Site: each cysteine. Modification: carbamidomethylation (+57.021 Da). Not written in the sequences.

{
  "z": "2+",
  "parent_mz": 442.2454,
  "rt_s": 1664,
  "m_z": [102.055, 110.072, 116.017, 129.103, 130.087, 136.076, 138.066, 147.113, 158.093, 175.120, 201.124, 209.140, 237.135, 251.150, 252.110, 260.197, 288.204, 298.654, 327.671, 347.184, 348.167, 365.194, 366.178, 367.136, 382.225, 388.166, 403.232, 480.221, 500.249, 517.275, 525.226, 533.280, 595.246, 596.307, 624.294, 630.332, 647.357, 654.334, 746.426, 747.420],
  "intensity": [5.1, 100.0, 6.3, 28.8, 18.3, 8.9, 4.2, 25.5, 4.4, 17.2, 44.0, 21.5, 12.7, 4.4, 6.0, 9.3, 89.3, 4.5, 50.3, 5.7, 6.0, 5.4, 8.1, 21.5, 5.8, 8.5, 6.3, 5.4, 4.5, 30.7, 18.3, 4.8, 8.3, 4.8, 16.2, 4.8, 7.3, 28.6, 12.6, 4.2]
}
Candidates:
* HVQCVLK (confidence 0.99)
Precursor mass error: +1.9 ppm
Intensity explained: 44%
Protein's organism: Bombyx mori
Interpreted peaks: imm(H) at 110.072; y1-H2O at 129.103; y1-NH3 at 130.087; y1 at 147.113; a2 at 209.140; b2 at 237.135; y2 at 260.197; b3-H2O at 347.184; b3-NH3 at 348.167; b3 at 365.194; internal VQC at 388.166; b4 at 525.226; b5 at 624.294; y5-NH3 at 630.332; y5 at 647.357; y6 at 746.426

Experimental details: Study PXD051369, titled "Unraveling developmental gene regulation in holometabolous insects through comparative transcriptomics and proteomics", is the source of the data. The biological material was derived from Bombyx mori. Conditions of this sample: material: whole animal; time: pupa, day 3 post-pupation; stage: pupa. The peptides result from digestion with trypsin. The instrument was Orbitrap Exploris 480, and the fragmentation method was HCD.